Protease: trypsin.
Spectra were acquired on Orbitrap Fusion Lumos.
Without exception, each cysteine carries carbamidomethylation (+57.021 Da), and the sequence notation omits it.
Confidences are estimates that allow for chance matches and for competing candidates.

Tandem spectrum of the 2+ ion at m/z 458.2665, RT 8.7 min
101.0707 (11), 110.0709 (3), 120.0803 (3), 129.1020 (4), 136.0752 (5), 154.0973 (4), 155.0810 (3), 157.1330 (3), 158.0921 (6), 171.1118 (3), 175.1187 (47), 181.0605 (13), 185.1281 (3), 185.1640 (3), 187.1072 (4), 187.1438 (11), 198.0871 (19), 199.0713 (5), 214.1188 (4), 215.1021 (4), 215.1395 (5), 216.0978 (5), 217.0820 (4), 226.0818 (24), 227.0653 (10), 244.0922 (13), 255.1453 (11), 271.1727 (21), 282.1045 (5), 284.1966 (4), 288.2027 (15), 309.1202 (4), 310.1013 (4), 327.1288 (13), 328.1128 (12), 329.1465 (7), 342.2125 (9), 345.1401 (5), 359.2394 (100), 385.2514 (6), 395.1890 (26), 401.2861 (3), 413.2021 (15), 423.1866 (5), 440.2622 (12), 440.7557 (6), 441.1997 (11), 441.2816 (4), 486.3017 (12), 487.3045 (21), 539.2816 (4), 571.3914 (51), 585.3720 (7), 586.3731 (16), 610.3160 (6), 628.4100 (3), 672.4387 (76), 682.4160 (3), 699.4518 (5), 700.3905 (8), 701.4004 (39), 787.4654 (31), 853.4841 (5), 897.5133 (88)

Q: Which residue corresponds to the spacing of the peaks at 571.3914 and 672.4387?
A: That is a gap of 101.0473, so it matches threonine (T) (residue mass 101.0477).

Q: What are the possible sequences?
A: QDTLVALR (0.99)

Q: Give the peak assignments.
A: 175.1187 y_1, 288.2027 y_2, 359.2394 y_3, 571.3914 y_5, 672.4387 y_6, 787.4654 y_7, 244.0922 b_2, 345.1401 b_3, 158.0921 y_1-NH3, 271.1727 y_2-NH3, 342.2125 y_3-NH3, 441.2816 y_4-NH3, 226.0818 b_2-H2O, 227.0653 b_2-NH3, 327.1288 b_3-H2O, 328.1128 b_3-NH3, 441.1997 b_4-NH3, 539.2816 b_5-H2O, 610.3160 b_6-H2O, 101.0707 a_1, 216.0978 a_2, 157.1330 internal AL-CO, 171.1118 internal VA, 185.1281 internal AL, 187.1438 internal TL-CO, 199.0713 internal DT-H2O, 215.1395 internal TL, 217.0820 internal DT, 284.1966 internal LVA

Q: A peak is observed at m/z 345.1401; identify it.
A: m/z 345.1401 represents b_3, namely the first 3 residues (QDT), charge 1+.